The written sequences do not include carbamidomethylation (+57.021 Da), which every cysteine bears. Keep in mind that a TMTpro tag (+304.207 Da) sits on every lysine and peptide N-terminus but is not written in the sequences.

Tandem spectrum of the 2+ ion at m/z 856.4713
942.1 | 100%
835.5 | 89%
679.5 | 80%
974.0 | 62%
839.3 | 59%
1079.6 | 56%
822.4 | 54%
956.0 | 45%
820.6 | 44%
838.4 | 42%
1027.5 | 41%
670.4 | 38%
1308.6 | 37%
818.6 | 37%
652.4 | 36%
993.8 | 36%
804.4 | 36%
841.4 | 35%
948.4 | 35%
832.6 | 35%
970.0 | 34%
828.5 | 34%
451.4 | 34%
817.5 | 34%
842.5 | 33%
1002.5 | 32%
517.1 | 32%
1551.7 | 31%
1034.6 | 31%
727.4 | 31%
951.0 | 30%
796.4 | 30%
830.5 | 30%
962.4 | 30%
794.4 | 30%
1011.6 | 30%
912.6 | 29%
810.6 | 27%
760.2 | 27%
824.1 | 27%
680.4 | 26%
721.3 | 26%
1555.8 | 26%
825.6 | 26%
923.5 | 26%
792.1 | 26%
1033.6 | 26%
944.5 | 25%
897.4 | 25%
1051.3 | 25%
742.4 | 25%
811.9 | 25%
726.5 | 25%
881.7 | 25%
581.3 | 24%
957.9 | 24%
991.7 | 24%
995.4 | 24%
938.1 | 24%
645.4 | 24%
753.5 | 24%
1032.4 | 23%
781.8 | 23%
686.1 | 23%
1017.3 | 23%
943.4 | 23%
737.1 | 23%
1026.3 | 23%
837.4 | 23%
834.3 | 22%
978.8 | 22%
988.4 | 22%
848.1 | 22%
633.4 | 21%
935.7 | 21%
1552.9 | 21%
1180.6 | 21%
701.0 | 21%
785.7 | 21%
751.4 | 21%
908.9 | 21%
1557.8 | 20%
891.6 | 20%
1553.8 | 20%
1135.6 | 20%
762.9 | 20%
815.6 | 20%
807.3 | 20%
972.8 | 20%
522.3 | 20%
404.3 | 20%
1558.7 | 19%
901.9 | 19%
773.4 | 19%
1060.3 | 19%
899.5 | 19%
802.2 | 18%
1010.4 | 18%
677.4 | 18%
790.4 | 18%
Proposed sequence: VLQWSDYEIVR
How sure: 90%
Calculated monoisotopic mass: 1710.9266 Da
Backbone bonds with an ion: 5 of 10
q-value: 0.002
Protein match: Ras-related protein Rab-7L1 (RAB29, O14966)
Protein positions: 48-58
Measured neutral mass: 1710.928 Da
Peak labels: 404.3 b1; 517.1 b2; 645.4 b3; 679.5 y5; 680.4 y5 13C; 794.4 y6; 1033.6 b6; 1308.6 y10

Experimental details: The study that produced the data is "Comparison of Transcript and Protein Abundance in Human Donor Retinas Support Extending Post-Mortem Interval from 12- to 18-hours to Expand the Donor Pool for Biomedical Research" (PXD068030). Origin (species): Homo sapiens. Sample details: material: retina (macular punch inferior to fovea); mixed in multiplex: post-mortem interval 12 h and 18 h, 7 donors; fraction: high pH fraction 28% acetonitrile. Protease for the digest: trypsin. Instrument: Orbitrap Eclipse, CID. Expect fragment mass errors of up to 0.5 m/z.